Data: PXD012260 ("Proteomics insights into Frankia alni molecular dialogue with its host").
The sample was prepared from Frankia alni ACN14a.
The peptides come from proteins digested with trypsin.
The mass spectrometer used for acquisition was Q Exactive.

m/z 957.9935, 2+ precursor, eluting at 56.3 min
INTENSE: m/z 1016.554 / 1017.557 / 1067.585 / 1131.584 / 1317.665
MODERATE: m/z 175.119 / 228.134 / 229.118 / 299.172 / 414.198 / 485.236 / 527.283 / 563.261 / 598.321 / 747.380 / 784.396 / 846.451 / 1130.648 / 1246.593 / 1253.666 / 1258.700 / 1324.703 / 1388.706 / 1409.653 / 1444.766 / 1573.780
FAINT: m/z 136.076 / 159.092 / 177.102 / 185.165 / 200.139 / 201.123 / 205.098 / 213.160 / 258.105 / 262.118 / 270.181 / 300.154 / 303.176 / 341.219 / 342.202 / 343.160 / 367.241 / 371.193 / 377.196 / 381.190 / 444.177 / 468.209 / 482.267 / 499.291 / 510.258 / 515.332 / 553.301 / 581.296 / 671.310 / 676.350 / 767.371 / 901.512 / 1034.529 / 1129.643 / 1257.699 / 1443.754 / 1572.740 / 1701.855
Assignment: ADINLAWPTAEIAVM[Oxidation]GAR
ID confidence: fairly high, 90%
Other candidates: -
Mods: oxidation on M15; Theoretical neutral mass: 1913.9669 Da; Precursor error: +2.9 ppm; Matched intensity: 49%; Cleavages seen: 8 of 17; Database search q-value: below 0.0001; Protein: Propionyl-CoA carboxylase beta chain (PCCase) (Propanoyl-CoA:carbon dioxide ligase) (pcc, Q0RRE6); Position in protein: 385-402; Taxon: Frankia alni; Precursor neutral mass: 1913.972 Da
Labelled peaks: 159.092 (imm(W)); 175.119 (y1); 299.172 (internal NLA); 300.154 (b3); 303.176 (y3); 341.219 (internal INL); 343.160 (internal DIN); 414.198 (b4); 499.291 (a5); 510.258 (b5-NH3); 527.283 (b5); 581.296 (b6-NH3); 598.321 (b6); 767.371 (b7-NH3); 784.396 (b7); 1034.529 (y10); 1067.585 (y11-CH4SO); 1131.584 (y11); 1253.666 (y12-CH4SO); 1317.665 (y12); 1324.703 (y13-CH4SO); 1388.706 (y13)